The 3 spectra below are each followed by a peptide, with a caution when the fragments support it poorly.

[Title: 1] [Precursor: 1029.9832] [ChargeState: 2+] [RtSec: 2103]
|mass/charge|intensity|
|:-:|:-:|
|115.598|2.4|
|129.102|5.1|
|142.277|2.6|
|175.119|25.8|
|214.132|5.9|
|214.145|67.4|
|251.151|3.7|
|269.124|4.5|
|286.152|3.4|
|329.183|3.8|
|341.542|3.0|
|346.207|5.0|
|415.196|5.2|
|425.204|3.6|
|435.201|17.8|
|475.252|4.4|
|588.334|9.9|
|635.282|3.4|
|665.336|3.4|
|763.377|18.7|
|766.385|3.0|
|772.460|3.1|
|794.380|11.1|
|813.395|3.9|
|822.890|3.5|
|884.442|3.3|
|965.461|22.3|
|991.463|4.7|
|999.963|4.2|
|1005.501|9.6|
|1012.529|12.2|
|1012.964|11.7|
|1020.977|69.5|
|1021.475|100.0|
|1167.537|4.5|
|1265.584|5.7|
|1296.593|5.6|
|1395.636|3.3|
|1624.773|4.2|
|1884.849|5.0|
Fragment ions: y1 175.119, y3 435.201, y5 635.282, y6 763.377, y8 1005.501, y10 1265.584, y13^2 822.890, y15^2 965.461, b2 286.152, b3 415.196, b5 665.336, b6 794.380, b9 1167.537, b10 1296.593, b13 1624.773, b15 1884.849, b2-17 269.124, a6 766.385, precursor-18^2 1020.977, precursor-17^2 1021.475, int HL 251.151, int EKA 329.183
Ranking:
1. EREHLEMELEKAEMER (high, 99%)

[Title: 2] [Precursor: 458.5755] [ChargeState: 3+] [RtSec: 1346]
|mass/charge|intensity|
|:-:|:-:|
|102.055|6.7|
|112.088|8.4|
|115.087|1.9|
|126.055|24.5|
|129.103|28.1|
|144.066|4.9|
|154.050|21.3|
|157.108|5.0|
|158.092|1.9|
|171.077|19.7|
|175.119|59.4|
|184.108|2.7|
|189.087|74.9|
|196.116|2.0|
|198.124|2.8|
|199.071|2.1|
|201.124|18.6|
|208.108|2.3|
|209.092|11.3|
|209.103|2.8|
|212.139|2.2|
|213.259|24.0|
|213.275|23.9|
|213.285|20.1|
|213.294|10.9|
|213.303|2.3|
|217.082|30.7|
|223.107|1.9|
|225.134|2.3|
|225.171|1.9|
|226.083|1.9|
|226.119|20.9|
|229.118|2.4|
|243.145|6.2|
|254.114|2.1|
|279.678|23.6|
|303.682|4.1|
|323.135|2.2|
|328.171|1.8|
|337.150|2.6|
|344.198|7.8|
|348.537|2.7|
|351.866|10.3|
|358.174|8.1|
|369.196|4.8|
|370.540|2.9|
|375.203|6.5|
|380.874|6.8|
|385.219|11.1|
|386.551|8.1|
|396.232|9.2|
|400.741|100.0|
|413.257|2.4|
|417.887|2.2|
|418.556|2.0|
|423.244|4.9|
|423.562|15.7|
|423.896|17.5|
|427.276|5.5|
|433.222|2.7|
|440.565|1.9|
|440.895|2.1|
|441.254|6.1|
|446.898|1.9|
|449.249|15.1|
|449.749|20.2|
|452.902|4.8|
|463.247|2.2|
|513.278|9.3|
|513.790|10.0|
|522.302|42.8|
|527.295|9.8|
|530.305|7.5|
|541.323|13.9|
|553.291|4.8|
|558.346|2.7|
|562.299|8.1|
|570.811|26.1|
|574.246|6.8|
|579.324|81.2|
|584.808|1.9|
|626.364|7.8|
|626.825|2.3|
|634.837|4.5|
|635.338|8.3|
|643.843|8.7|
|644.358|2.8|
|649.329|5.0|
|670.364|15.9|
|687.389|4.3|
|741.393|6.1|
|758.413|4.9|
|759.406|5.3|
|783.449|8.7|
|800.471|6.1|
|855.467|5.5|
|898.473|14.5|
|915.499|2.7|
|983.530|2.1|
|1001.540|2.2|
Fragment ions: y1 175.119, y4 558.346, y4^2 279.678, y5 687.389, y5^2 344.198, y6 800.471, y6^2 400.741, y7 915.499, y8^2 522.302, y8^3 348.537, y9^2 579.324, y9^3 386.551, y10^2 643.843, b2 217.082, b5 574.246, y1-18 157.108, y1-17 158.092, y3-17 427.276, y4-17 541.323, y5-17 670.364, y6-17 783.449, y7-17 898.473, y7-18^2 449.249, y8-17^2 513.790, y9-17^2 570.811, y10-18^2 634.837, b2-18 199.071, a2 189.087, precursor-17^3 452.902, int DI-28 201.124, int DI 229.118, int NK 243.145, int NKD 358.174, int ENLR 513.278, E immonium 102.055, R-17 immonium 112.088
Ranking:
1. SENKDIENLRR (high, 99%)

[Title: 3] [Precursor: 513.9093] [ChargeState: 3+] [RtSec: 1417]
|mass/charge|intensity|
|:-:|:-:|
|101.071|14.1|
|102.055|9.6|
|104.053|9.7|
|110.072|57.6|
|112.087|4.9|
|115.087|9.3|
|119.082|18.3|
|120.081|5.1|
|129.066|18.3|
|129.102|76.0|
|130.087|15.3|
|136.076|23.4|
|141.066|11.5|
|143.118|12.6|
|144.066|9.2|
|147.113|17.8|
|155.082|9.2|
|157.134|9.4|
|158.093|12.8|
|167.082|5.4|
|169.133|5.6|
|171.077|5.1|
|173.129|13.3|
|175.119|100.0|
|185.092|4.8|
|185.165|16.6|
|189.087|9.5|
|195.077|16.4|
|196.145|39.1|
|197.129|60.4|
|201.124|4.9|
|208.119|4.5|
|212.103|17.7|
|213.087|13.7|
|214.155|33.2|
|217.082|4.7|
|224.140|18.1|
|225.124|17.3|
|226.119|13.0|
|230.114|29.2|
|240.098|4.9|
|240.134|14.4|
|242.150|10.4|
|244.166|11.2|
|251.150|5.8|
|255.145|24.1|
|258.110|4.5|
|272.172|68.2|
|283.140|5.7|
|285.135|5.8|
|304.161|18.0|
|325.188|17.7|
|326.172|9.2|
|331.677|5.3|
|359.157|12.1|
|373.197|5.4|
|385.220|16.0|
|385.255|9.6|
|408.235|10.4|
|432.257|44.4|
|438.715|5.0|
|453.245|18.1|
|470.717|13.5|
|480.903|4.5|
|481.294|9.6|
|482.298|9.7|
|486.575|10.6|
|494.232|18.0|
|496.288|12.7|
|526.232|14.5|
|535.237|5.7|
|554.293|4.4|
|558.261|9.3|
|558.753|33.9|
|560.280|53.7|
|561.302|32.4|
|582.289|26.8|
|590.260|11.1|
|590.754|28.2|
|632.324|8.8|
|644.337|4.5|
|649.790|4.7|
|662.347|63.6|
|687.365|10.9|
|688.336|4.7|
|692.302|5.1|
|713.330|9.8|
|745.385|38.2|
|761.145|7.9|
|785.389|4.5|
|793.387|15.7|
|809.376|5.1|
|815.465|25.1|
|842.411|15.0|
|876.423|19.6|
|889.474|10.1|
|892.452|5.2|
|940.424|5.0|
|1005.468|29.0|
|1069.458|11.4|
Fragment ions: y1 175.119, y2 304.161, y3 432.257, y4 561.302, y5 662.347, y5^2 331.677, y6 809.376, y7 940.424, y7^2 470.717, y8 1069.458, y8^2 535.237, y10^2 649.790, b2 242.150, y1-17 158.093, y3-17^2 208.119, y5-18 644.337, y6-64 745.385, y7-64 876.423, y7-64^2 438.715, y8-64 1005.468, y8-18^2 526.232, y9-18^2 590.260, y9-17^2 590.754, b2-18 224.140, b2-17 225.124, b3-18 325.188, b3-17 326.172, b4-18 453.245, b5-18 582.289, b6-18 713.330, a1 101.071, a2 214.155, int TQE 359.157, E immonium 102.055, M immonium 104.053, R-17 immonium 112.087
Ranking:
1. QLTQEMM(+15.99)TEKER (medium, 70%)
2. QLTQEM(+15.99)MTEKER (very low, 25%)
Localization is not certain.

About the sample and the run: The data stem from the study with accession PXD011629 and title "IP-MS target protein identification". Sample details: material: SDS-PAGE gel band of immunoprecipitate; treatment: immunoprecipitation with monoclonal antibody; extract: antibody pull-down, in-gel digest. The enzyme used for digestion was trypsin. The spectra were recorded with HCD fragmentation.